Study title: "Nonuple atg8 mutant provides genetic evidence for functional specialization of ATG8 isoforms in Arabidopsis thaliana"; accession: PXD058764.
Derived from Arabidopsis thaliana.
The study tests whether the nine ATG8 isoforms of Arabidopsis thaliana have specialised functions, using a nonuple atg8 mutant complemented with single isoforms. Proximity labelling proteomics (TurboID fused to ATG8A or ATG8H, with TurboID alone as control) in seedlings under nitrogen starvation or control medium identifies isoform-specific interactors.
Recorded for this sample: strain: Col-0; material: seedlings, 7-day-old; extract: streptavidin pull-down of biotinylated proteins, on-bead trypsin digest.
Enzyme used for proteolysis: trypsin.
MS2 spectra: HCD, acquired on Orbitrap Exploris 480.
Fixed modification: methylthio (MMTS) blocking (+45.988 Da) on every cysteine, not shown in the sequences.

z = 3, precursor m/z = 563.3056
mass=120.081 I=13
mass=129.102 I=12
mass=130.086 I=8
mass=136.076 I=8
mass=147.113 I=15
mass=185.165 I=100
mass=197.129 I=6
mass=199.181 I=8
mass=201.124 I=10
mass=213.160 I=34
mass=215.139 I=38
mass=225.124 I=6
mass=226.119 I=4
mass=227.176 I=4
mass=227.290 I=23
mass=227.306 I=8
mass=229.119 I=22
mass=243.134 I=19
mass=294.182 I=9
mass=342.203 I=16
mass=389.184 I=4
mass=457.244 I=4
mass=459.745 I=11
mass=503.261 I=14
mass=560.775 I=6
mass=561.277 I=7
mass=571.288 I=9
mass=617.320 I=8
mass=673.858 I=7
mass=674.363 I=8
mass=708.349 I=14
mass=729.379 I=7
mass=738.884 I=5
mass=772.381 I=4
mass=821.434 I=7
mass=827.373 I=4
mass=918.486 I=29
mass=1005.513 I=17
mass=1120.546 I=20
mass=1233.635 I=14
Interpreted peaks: 147.113 [y1], 294.182 [y2], 457.244 [y3], 571.288 [y4], 708.349 [y5], 821.434 [y6], 918.486 [y7], 459.745 [y7^2], 1005.513 [y8], 503.261 [y8^2], 1120.546 [y9], 560.775 [y9^2], 1233.635 [y10], 617.320 [y10^2], 673.858 [y11^2], 213.160 [b2], 342.203 [b3], 129.102 [y1-H2O], 130.086 [y1-NH3], 729.379 [y12-H2O^2], 185.165 [a2], 199.181 [LL-CO internal], 201.124 [VE-CO internal], 215.139 [EL-CO internal], 225.124 [EL-H2O internal], 227.176 [LL internal], 229.119 [VE internal], 243.134 [EL internal], 772.381 [PLHNYF internal], 120.081 [imm F], 136.076 [imm Y], 561.277 [y9^2 isotope], 674.363 [y11^2 isotope]
First choice: LVELLDSPLHNYFK
Certainty: almost certain
Theoretical neutral mass: 1686.8981 Da
Bonds covered: 12 of 13
Precursor neutral mass: 1686.895 Da
Order not shown by the fragments: L1-V2